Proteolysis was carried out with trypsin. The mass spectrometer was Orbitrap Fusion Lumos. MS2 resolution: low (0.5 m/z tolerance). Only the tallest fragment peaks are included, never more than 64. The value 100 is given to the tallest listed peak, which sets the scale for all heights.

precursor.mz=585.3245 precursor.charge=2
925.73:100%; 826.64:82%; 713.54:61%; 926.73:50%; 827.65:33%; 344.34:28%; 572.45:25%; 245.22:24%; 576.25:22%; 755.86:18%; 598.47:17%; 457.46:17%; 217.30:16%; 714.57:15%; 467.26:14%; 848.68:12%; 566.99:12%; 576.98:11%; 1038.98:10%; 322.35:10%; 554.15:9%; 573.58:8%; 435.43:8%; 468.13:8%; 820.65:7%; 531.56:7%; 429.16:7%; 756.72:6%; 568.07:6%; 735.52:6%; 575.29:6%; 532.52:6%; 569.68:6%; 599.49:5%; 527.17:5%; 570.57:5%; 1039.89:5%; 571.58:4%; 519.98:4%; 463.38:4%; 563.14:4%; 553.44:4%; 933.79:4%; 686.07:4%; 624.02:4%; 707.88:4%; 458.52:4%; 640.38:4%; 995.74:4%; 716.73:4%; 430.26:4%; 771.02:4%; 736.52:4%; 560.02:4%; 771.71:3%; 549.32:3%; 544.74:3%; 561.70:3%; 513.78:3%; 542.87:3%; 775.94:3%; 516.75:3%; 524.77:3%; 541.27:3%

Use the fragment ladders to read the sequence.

Precursor m/z 585.3245, charge 2+, neutral mass 1168.634 Da.

y ladder, read from the C-terminal end, beginning with water plus a proton (19.018):
y2 322.35: +303.33 = a mass that would fit F + R, or M(+15.99) + R
y3 435.43: +113.08 = L/I
y4 598.47: +163.04 = Y
y5 713.54: +115.07 = D
y6 826.64: +113.10 = L/I
y7 925.73: +99.09 = V
Whole peptide (MH+) minus the last y ion: 243.91 = a mass that would fit D + E, or F + P, or L/I + M, or M(+15.99) + P

From a start of one proton (1.007), the b ions read from the N-terminal end:
b2 245.22: +244.21 = a mass that would fit D + E, or F + P, or L/I + M, or M(+15.99) + P
b3 344.34: +99.12 = V
b4 457.46: +113.12 = L/I
b5 572.45: +114.99 = D
b6 735.52: +163.07 = Y
b7 848.68: +113.16 = L/I
b8 995.74: +147.06 = F
Final b -> MH+ less water: 155.89 = R

Reading, N- to C-terminus: [244.21]VLDYLFR (unresolved stretches are given as masses). Read L as L or I.

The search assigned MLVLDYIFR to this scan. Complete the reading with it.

- ML: calculated 244.125, observed 244.21
Its calculated mass is 1168.631 Da, and the precursor gives 1168.634.

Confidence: 0.99
Fragment ions: 925.73 -> y7, 826.64 -> y6, 713.54 -> y5, 926.73 -> y7 M+1, 827.65 -> y6 M+1, 344.34 -> b3, 572.45 -> b5, 245.22 -> b2, 576.25 -> precursor-H2O 2+, 598.47 -> y4, 457.46 -> b4, 217.30 -> a2, 714.57 -> y5 M+1, 848.68 -> b7, 322.35 -> y2, 573.58 -> b5 M+1, 435.43 -> y3, 820.65 -> a7, 735.52 -> b6, 599.49 -> y4 M+1, 519.98 -> y8 2+, 463.38 -> y7 2+, 458.52 -> b4 M+1, 995.74 -> b8, 736.52 -> b6 M+1